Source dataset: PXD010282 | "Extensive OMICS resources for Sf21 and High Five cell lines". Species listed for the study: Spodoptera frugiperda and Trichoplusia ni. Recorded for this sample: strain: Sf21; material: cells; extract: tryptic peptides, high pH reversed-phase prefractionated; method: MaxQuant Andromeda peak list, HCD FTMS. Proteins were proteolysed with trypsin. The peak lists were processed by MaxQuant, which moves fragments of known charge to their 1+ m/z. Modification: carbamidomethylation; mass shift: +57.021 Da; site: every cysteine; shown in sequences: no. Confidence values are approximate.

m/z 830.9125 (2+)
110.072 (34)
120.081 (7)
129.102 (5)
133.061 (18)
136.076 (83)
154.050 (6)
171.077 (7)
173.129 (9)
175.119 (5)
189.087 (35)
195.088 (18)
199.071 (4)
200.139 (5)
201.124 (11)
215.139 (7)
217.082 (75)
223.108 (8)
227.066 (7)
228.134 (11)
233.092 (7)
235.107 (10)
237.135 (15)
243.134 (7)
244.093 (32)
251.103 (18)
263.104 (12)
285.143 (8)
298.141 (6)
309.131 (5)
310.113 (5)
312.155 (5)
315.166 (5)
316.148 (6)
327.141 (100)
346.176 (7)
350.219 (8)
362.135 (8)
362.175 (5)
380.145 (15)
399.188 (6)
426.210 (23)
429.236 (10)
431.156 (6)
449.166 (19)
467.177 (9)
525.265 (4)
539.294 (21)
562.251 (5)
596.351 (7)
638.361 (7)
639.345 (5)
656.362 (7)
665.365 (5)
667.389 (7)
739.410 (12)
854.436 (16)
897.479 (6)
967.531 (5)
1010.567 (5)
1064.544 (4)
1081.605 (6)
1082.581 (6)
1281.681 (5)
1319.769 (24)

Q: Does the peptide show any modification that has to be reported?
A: No, nothing to report.

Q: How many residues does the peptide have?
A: Length: 15 residues.

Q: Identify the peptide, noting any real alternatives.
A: SEYSLNLDTVLVHGN
Conf.: near certain, 99%
Alternative assignments: none

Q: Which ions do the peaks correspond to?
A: 110.072 [immonium H]; 133.061 [y1]; 136.076 [immonium Y]; 173.129 [SL-28 internal]; 189.087 [a2]; 195.088 [HG internal]; 199.071 [b2-18]; 200.139 [LN-28 internal]; 201.124 [SL internal]; 217.082 [b2]; 223.108 [YS-28 internal]; 228.134 [LN internal]; 233.092 [YS-18 internal]; 237.135 [VH internal]; 251.103 [YS internal]; 298.141 [DTV-18 internal]; 309.131 [y3-18]; 310.113 [y3-17]; 315.166 [SLN internal]; 316.148 [DTV internal]; 327.141 [y3]; 350.219 [LVH internal]; 362.135 [b3-18]; 380.145 [b3]; 426.210 [y4]; 429.236 [LDTV internal]; 449.166 [b4-18]; 467.177 [b4]; 539.294 [y5]; 562.251 [b5-18]; 638.361 [y6]; 739.410 [y7]; 854.436 [y8]; 1064.544 [y10-17]; 1281.681 [y12]

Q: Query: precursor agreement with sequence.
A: With a calculated m/z of 830.9125, the error comes to 0.0 ppm.